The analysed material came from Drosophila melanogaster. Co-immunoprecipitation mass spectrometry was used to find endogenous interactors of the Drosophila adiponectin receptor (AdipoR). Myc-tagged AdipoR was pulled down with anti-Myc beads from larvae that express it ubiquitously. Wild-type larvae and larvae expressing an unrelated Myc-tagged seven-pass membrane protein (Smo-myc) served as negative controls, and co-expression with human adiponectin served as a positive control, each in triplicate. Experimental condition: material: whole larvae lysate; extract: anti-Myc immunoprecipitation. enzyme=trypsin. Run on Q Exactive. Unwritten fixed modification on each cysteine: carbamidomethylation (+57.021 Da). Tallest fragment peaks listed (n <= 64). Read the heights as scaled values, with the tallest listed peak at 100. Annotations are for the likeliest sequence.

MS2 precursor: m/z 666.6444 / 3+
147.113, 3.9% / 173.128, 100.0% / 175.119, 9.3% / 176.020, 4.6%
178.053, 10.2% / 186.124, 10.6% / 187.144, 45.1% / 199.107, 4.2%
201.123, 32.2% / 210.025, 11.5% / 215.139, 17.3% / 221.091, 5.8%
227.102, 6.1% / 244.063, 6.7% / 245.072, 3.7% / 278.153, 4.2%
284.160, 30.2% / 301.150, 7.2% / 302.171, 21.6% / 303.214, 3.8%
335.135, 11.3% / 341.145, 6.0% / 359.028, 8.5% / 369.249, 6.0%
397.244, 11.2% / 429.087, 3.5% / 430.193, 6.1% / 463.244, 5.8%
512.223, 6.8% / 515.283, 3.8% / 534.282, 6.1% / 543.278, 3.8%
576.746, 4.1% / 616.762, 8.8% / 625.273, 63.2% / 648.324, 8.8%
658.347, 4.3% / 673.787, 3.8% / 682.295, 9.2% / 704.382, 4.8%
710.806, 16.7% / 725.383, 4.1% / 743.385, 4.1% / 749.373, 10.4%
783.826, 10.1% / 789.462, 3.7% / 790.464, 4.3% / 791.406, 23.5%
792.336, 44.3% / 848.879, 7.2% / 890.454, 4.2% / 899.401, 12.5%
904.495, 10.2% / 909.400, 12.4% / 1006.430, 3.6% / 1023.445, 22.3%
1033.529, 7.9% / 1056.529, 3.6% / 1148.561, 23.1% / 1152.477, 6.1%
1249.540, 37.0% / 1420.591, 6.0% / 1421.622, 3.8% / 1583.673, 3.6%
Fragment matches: 175.119 -> y1, 303.214 -> y2, 463.244 -> y3, 534.282 -> y4, 648.324 -> y5, 909.400 -> y7, 1023.445 -> y8, 512.223 -> y8(2+), 1152.477 -> y9, 576.746 -> y9(2+), 625.273 -> y10(2+), 682.295 -> y11(2+), 1420.591 -> y12, 710.806 -> y12(2+), 1583.673 -> y13, 792.336 -> y13(2+), 848.879 -> y14(2+), 899.401 -> y15(2+), 201.123 -> b2, 302.171 -> b3, 1249.540 -> b11, 616.762 -> y10-NH3(2+), 673.787 -> y11-NH3(2+), 783.826 -> y13-NH3(2+), 284.160 -> b3-H2O, 397.244 -> b4-H2O, 173.128 -> a2, 187.144 -> int(IT-CO), 199.107 -> int(PE-CO), 215.139 -> int(IT), 221.091 -> int(YG), 227.102 -> int(PE), 335.135 -> int(YGN), 341.145 -> int(NPE)
ID: SITIYGNPENCTNACKR
Probability: 0.99
Modified residues: only the fixed ones
Molecular formula: C81H132N26O29S2
Neutral mass: 1996.911 Da
Order not shown by the fragments: S1-I2